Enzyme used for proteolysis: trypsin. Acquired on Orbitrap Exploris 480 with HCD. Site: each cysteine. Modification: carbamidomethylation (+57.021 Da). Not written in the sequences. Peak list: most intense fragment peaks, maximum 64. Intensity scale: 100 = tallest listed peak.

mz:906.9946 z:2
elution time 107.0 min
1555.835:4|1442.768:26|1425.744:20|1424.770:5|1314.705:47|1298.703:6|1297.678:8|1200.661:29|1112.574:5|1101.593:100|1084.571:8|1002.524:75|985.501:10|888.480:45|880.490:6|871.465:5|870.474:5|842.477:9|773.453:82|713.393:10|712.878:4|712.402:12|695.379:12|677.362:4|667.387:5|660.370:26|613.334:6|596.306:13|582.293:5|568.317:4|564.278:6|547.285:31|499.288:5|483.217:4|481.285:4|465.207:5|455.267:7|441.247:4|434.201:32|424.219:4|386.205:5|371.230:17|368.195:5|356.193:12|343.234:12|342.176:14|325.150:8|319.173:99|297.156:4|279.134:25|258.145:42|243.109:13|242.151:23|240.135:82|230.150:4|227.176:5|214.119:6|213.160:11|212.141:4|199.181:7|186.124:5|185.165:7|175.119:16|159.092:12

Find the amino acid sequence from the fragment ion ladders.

Precursor (2+) at m/z 906.9946: neutral mass 1811.975 Da.

y series, C-terminal residue first, counted from water plus a proton (19.018):
y1 175.119: +156.101 = R
y3 319.173: +144.054 = maybe G + S; order not shown
y4 434.201: +115.028 = D
y5 547.285: +113.084 = L/I
y6 660.370: +113.085 = L/I
y7 773.453: +113.083 = L/I
y8 888.480: +115.027 = tentatively D
y9 1002.524: +114.044 = N
y10 1101.593: +99.069 = V
y11 1200.661: +99.068 = V
y12 1314.705: +114.044 = N
y13 1442.768: +128.063 = Q
y14 1555.835: +113.067 = L/I
Remaining mass between the last y ion and MH+: 257.15 = maybe E + K, or R + T; order not shown

b ladder from the N-terminus, baseline proton = 1.007:
b(n) 258.145: +257.138 = maybe E + K, or R + T; order not shown
b(n) 371.230: +113.085 = L/I
b(n) 499.288: +128.058 = Q
b(n) 613.334: +114.046 = N
b(n) 712.402: +99.068 = V

The steps fix [257.138 Da]LQNVVN[115.027 Da]LLLD[144.054 Da]R, where a mass stands for residues that they leave open. L stands for leucine or isoleucine, which have the same mass.

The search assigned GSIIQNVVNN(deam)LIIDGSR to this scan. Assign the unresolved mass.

257.138 = GSI (calculated 257.138)
115.027 = N(deam) (calculated 115.027)
144.054 = GS (calculated 144.053)
The peptide's calculated mass is 1811.974 Da.

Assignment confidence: almost certain
Matched peaks: y(1) at 175.119, internal NV-28 at 186.124, internal II-28 at 199.181, internal NV at 214.119, internal II at 227.176, a(3) at 230.150, b(3)-18 at 240.135, internal IQ at 242.151, internal QN at 243.109, b(3) at 258.145, y(3) at 319.173, internal QNV at 342.176, a(4) at 343.234, internal IQN at 356.193, b(4) at 371.230, y(4) at 434.201, internal QNVV at 441.247, b(5) at 499.288, y(5) at 547.285, b(6)-17 at 596.306, b(6) at 613.334, y(6) at 660.370, b(7)-17 at 695.379, b(7) at 712.402, y(13)-18^2 at 712.878, y(7) at 773.453, y(8)-18 at 870.474, y(8) at 888.480, y(9)-17 at 985.501, y(9) at 1002.524, y(10)-17 at 1084.571, y(10) at 1101.593, y(11) at 1200.661, y(12)-17 at 1297.678, y(12) at 1314.705, y(13)-17 at 1425.744, y(13) at 1442.768, y(14) at 1555.835